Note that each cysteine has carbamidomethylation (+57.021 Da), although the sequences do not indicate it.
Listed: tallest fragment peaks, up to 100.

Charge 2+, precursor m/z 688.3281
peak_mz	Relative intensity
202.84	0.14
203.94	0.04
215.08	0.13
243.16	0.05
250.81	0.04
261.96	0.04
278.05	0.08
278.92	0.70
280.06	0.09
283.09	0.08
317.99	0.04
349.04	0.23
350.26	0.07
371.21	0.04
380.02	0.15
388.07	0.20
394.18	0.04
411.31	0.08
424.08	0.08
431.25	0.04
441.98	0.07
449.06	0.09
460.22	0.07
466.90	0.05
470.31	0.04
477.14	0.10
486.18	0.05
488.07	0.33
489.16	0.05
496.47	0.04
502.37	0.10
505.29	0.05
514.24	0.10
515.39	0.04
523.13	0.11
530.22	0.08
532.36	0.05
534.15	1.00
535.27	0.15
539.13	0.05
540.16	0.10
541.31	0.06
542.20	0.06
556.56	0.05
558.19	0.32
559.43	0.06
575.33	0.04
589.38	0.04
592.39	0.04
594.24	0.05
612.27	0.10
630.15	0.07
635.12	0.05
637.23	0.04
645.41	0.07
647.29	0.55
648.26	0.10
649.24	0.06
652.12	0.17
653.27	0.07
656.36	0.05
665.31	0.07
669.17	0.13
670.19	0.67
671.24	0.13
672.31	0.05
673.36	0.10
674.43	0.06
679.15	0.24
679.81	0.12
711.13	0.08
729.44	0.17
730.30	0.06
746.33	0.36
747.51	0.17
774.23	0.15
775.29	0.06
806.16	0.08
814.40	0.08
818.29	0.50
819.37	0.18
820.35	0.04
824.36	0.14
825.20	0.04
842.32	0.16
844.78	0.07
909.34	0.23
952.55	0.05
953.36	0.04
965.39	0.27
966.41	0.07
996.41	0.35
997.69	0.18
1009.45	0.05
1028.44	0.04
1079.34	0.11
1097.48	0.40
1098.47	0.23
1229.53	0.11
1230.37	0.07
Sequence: MM[Oxidation]TSYVIGQAMK [50%]; or M[Oxidation]MTSYVIGQAMK [45%]
The peaks do not settle the modification site.
Protein match: D-alanyl-D-alanine carboxypeptidase DacA (dacA, P0AEB4) | Organism: Escherichia coli | Neutral mass: 1374.642 Da
Matched peaks for the first candidate: 278.05: y2, 278.92: b2, 349.04: y3, 380.02: b3, 449.06: b4-H2O, 460.22: y4-NH3, 477.14: y4, 534.15: y5, 535.27: y5 M+1, 612.27: b5-H2O, 630.15: b5, 647.29: y6, 648.26: y6 M+1, 679.15: parent-H2O(2+), 711.13: b6-H2O, 746.33: y7, 747.51: y7 M+1, 824.36: b7-H2O, 825.20: b7-H2O M+1, 842.32: b7, 909.34: y8, 996.41: y9, 1009.45: b9-H2O, 1097.48: y10, 1229.53: b11, 1230.37: b11 M+1

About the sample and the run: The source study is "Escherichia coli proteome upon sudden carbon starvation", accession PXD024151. Species sampled: Escherichia coli. Recorded for this sample: material: cells. Proteins were proteolysed with trypsin. Note that the data were acquired on LTQ Orbitrap Elite with CID fragmentation. Fragment tolerance: 0.5 m/z.